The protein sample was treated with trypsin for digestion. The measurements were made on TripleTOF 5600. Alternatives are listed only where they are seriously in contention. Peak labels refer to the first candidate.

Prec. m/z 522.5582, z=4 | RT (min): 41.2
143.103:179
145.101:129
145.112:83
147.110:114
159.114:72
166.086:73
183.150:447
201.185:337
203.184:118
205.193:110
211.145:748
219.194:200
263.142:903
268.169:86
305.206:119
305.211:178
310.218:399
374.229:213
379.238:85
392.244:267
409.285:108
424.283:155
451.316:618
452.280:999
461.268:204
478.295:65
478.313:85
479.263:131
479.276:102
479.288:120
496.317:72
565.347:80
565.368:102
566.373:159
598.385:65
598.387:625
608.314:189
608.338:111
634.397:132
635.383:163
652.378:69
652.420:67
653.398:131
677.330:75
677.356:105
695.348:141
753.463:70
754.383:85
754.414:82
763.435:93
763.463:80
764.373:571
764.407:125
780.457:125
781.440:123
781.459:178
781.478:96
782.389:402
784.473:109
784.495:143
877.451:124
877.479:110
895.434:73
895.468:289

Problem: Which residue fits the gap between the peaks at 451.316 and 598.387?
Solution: Delta = 147.071; match: phenylalanine (F) (residue mass 147.068).

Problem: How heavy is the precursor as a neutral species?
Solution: 2086.204 Da, the result of (m/z minus 1.00728) times 4.

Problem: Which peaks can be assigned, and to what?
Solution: 305.211 intact tag, 392.244 b1, 451.316 y1, 461.268 b2-H2O, 479.276 b2, 598.387 y2, 608.314 b3, 677.330 b4-H2O, 695.348 b4, 754.383 a5, 764.373 b5-H2O, 782.389 b5, 784.495 y4, 877.451 b6-H2O, 895.468 b6

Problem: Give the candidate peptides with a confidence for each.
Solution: [+304.2054]-SSESSIPLVVSVFK[+304.2054] (99%)

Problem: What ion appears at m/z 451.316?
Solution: Assignment for m/z 451.316: y1, i.e. the last residue (K), charge 1+.